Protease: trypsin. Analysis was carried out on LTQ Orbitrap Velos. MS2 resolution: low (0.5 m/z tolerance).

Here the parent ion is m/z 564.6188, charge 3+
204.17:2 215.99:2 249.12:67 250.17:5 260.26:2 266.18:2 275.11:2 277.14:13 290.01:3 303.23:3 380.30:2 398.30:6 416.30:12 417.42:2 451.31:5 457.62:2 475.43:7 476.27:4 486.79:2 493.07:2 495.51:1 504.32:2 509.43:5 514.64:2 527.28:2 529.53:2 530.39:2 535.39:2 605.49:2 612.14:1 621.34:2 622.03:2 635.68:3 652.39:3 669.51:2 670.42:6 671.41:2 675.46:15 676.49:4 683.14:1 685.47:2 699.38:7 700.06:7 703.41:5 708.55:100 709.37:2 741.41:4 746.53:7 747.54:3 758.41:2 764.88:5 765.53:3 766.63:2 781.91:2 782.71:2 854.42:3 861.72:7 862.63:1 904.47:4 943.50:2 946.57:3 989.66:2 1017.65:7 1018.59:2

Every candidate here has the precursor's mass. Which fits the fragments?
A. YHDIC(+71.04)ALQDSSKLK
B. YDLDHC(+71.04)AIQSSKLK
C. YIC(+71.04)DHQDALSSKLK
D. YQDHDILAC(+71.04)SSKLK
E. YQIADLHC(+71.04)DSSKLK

YIC(+71.04)DHQDALSSKLK, listed as C. Matched ions (b and y): 9 for A, 4 for B, 18 for C, 4 for D and 5 for E.

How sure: 90%
Annotation: a2 at 249.12; b2 at 277.14; b6^2 at 416.30; b3 at 451.31; y4 at 475.43; b8^2 at 509.43; y6 at 675.46; y6 13C at 676.49; b5 at 703.41; y12^2 at 708.55; y7 at 746.53; y7 13C at 747.54; y8 at 861.72; y8 13C at 862.63; b7 at 946.57; y9 at 989.66; b8 at 1017.65; b8 13C at 1018.59